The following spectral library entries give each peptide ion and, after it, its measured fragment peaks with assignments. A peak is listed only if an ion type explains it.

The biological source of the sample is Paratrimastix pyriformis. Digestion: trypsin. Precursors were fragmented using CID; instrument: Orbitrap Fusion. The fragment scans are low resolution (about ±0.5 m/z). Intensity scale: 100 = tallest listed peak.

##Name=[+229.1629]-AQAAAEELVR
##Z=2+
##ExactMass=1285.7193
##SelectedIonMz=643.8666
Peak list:
(273.3,16) a1
(301.2,36) b1
(370.2,7) y3-NH3
(387.3,44) y3
(401.3,9) a2
(429.3,34) b2
(472.4,8) a3
(500.3,31) b3
(516.3,70) y4
(571.3,61) b4
(634.8,40) p-H2O 2+
(716.4,19) y6
(743.4,10) a6
(771.3,80) b6
(787.3,31) y7
(858.4,39) y8
(900.4,100) b7
(968.5,8) y9-H2O
(969.5,11) y9-NH3
(986.7,57) y9
(1013.5,55) b8
Match confidence: confident

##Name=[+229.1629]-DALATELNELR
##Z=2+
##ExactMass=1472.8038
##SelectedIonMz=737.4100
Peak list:
(288.3,49) y2
(345.2,43) b1
(388.2,13) a2
(416.3,41) b2
(501.3,15) a3
(514.3,11) y4-NH3
(529.3,69) b3
(531.3,21) y4
(572.3,13) a4
(600.3,45) b4
(644.3,64) y5
(645.5,9) y5 isotope
(701.5,25) b5
(728.5,100) p-H2O 2+
(773.4,15) y6
(830.4,73) b6
(874.5,41) y7
(943.5,48) b7
(945.6,72) y8
(1057.6,22) b8
(1058.7,43) y9
(1129.7,43) y10
(1186.7,95) b9
(1299.7,20) b10
Match confidence: confident

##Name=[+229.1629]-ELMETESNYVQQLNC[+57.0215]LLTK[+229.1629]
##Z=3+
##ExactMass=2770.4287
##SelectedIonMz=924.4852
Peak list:
(376.2,48) y1
(477.3,68) y2
(590.4,44) y3
(663.8,47) b9 2+
(674.0,17) y9 2+
(703.4,16) y4
(713.2,16) b10 2+
(732.3,16) b4
(841.8,41) b12 2+
(863.4,20) y5
(889.2,19) b13-H2O 2+
(897.8,54) b13 2+
(962.5,16) b6
(977.5,54) y6
(978.6,28) y6 isotope
(1035.4,100) b15 2+
(1091.7,53) b16 2+
(1326.7,25) b9
(1327.8,17) b9 isotope
(1425.8,36) b10
(1426.8,27) b10 isotope
Match confidence: confident

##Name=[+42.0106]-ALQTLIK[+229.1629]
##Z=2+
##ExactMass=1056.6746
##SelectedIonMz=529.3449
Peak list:
(355.2,3) b3
(376.3,54) y1
(377.3,2) y1 isotope
(416.2,3) y5 2+
(438.2,4) b4-H2O
(456.3,10) b4
(457.2,1) b4 isotope
(472.7,5) y6 2+
(489.3,100) y2
(490.2,7) y2 isotope
(520.3,56) p-H2O 2+
(551.3,40) b5-H2O
(569.3,56) b5
(570.3,3) b5 isotope
(602.4,9) y3
(682.4,43) b6
(703.4,9) y4
Match confidence: confident